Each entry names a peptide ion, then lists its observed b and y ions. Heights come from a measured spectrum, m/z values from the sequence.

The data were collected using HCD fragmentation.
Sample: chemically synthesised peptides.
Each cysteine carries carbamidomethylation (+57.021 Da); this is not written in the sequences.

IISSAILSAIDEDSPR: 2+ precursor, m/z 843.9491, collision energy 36
175.119 (37) y1
227.175 (46) b2
272.172 (21) y2
314.207 (8) b3
359.204 (91) y3
472.277 (24) b5
603.273 (39) y5
718.300 (25) y6
831.384 (9) y7
902.421 (29) y8
989.453 (76) y9
1102.537 (100) y10
1215.622 (38) y11
1286.659 (25) y12
1373.691 (9) y13
1460.723 (25) y14

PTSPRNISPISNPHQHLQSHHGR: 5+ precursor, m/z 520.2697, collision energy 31
175.119 (15) y1
199.108 (16) b2
232.140 (10) y2
297.149 (9) y5++
369.199 (23) y3
412.875 (12) y10+++
427.230 (40) b8++
445.226 (44) y11+++
486.250 (24) y8++
506.258 (14) y4
512.251 (26) y13+++
550.279 (20) y9++
582.296 (49) y15+++
593.290 (27) y5
611.307 (13) y16+++
618.808 (29) y10++
626.331 (100) b17+++
667.335 (42) y11++
721.349 (19) y6
724.356 (14) y12++
767.872 (55) y13++
771.400 (15) y20+++
824.414 (15) y14++
872.941 (28) y15++

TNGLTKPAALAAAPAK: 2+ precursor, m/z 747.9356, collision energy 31
147.113 (25) y1
216.098 (8) b2
218.150 (9) y2
273.119 (34) b3
315.203 (60) y3
386.240 (8) y4
457.277 (5) y5
487.251 (7) b5
519.801 (6) b11++
640.390 (16) y14++
880.525 (100) y10
1008.620 (8) y11
1109.668 (29) y12
1180.668 (17) b13

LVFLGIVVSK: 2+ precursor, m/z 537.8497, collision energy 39
147.113 (32) y1
213.160 (100) b2
234.145 (41) y2
333.213 (59) y3
360.228 (14) b3
432.282 (38) y4
530.334 (21) b5
602.387 (85) y6
715.471 (31) y7
862.540 (55) y8

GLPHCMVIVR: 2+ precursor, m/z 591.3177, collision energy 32
171.113 (5) b2
175.119 (13) y1
274.187 (4) y2
387.271 (3) y3
457.739 (41) y7++
486.340 (3) y4
506.265 (100) y8++
562.807 (2) y9++
617.380 (15) y5
777.411 (40) y6
914.470 (14) y7
1011.523 (16) y8

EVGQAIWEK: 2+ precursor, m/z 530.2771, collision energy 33
147.113 (70) y1
229.118 (29) b2
276.155 (33) y2
462.235 (100) y3
485.235 (7) b5
575.319 (42) y4
598.320 (14) b6
646.356 (81) y5
774.414 (10) y6
831.436 (88) y7

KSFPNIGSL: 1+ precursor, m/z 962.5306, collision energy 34
132.102 (1) y1
216.134 (3) b2
219.134 (5) y2
276.155 (4) y3
363.203 (12) b3
389.239 (12) y4
460.255 (2) b4
503.282 (5) y5
574.298 (14) b5
600.335 (100) y6
687.382 (24) b6
744.404 (6) b7
747.404 (21) y7
831.436 (7) b8
834.436 (2) y8

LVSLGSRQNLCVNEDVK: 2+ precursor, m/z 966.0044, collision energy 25
147.113 (31) y1
246.181 (100) y2
300.192 (9) b3
361.208 (12) y3
604.294 (21) y5
703.362 (9) y6
816.412 (10) y14++
843.417 (27) b15++
859.928 (38) y15++
863.393 (17) y7
892.952 (19) b16++
1068.616 (18) b10
1228.647 (13) b11
1327.715 (19) b12
1441.758 (11) b13
1570.801 (15) b14
1685.828 (72) b15
1784.896 (18) b16

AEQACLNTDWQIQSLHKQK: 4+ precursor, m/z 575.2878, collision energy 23
147.113 (1) y1
201.087 (61) b2
275.171 (2) y2
329.146 (23) b3
370.552 (1) y9+++
370.724 (1) y6++
400.183 (20) b4
403.266 (1) y3
432.579 (12) y10+++
434.754 (7) y7++
470.921 (4) y11+++
491.296 (28) y8++
504.604 (9) y12+++
540.325 (4) y4
542.618 (5) y13+++
555.325 (38) y9++
560.213 (42) b5
580.313 (5) y14+++
633.656 (12) y15+++
648.365 (100) y10++
673.297 (17) b6
700.021 (11) y17+++
705.878 (71) y11++
740.441 (4) y6
756.402 (87) y12++
787.340 (9) b7
813.423 (62) y13++
868.500 (3) y7
869.965 (12) y14++
949.981 (2) y15++
981.584 (2) y8
1003.415 (5) b9

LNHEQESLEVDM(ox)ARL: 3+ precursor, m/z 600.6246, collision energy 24
132.102 (3) y1
228.134 (1) b2
253.641 (1) y4++
288.203 (7) y2
311.155 (11) y5++
311.651 (5) b5++
359.240 (15) y3
360.689 (30) y6++
365.193 (3) b3
376.172 (6) b6++
419.688 (23) b7++
425.210 (7) y7++
476.230 (21) b8++
481.752 (8) y8++
494.236 (5) b4
506.276 (19) y4
525.268 (2) y9++
540.751 (35) b9++
590.286 (7) b10++
621.302 (100) y5
622.294 (33) b5
647.799 (4) b11++
720.371 (85) y6
751.337 (17) b6
756.835 (1) b13++
786.870 (1) y13++
834.886 (4) b14++
838.369 (38) b7
849.413 (65) y7
951.453 (19) b8
962.498 (9) y8
1049.530 (3) y9
1080.496 (31) b9
1179.564 (2) b10
1294.591 (1) b11

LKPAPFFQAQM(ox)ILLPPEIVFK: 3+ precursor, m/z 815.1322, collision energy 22
242.186 (14) b2
393.250 (2) y3
410.276 (3) b4
415.245 (18) y7++
471.787 (4) y8++
564.814 (2) b10++
638.331 (15) b11++
658.388 (2) y11++
694.873 (21) b12++
722.418 (2) y12++
732.429 (4) y6
751.415 (40) b13++
801.466 (3) b7
807.957 (49) b14++
829.482 (100) y7
929.524 (19) b8
942.566 (31) y8
1000.561 (2) b9
1017.560 (6) y17++
1055.650 (17) y9
1101.605 (11) y19++
1128.620 (2) b10
1168.734 (5) y10
1275.655 (2) b11
1315.769 (2) y11
1614.908 (3) b14